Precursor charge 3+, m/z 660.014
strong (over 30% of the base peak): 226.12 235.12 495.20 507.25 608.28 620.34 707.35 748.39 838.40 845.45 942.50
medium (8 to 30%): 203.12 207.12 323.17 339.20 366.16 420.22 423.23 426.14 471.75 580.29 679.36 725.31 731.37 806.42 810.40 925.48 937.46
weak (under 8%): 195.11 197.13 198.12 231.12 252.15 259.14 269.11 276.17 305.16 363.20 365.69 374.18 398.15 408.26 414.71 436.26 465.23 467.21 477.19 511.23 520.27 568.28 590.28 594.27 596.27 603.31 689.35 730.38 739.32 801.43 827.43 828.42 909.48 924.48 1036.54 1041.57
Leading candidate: MVPHMELVVPPQLSGSTR - 99%
Chemical formula: C86H144N24O25S2
Share of listed intensity explained: 89%
Protein: Phosphatidylinositol 4-phosphate 5-kinase (LMXM_05_1080, E9AKL5)
Position in protein: 413-430
Order not fixed by the main ion series: M1-V2, P3-H4, T17-R18
Labelled peaks:
* 276.17 = y2
* 363.20 = y3
* 420.22 = y4
* 507.25 = y5
* 620.34 = y6
* 748.39 = y7
* 845.45 = y8
* 423.23 = y8++
* 942.50 = y9
* 471.75 = y9++
* 1041.57 = y10
* 231.12 = b2
* 465.23 = b4
* 596.27 = b5
* 725.31 = b6
* 838.40 = b7
* 937.46 = b8
* 1036.54 = b9
* 259.14 = y2-NH3
* 603.31 = y6-NH3
* 730.38 = y7-H2O
* 731.37 = y7-NH3
* 365.69 = y7-H2O++
* 827.43 = y8-H2O
* 828.42 = y8-NH3
* 414.71 = y8-NH3++
* 924.48 = y9-H2O
* 925.48 = y9-NH3
* 203.12 = a2
* 810.40 = a7
* 195.11 = int(PP)
* 197.13 = int(VP)
* 198.12 = int(PQ-CO)
* 207.12 = int(PH-CO)
* 226.12 = int(PQ)
* 235.12 = int(PH)
* 269.11 = int(HM)
* 323.17 = int(PPQ)
* 339.20 = int(PQL)
* 366.16 = int(PHM)
* 374.18 = int(MEL)
* 398.15 = int(HME)
* 436.26 = int(PPQL)
* 495.20 = int(PHME)
* 511.23 = int(HMEL)
* 608.28 = int(PHMEL)
* 707.35 = int(PHMELV)

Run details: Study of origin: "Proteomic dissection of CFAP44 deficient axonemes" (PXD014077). The analysed material came from Leishmania mexicana MHOM/GT/2001/U1103. Sample conditions: strain: MHOM/GT/2001/U1103 Cas9 T7; material: flagellar skeletons (axonemes) of promastigotes; genotype: parental (Cas9 T7); extract: detergent- and salt-insoluble flagellar skeleton fraction. Protease for the digest: trypsin. Which instrument and fragmentation? Q Exactive and HCD.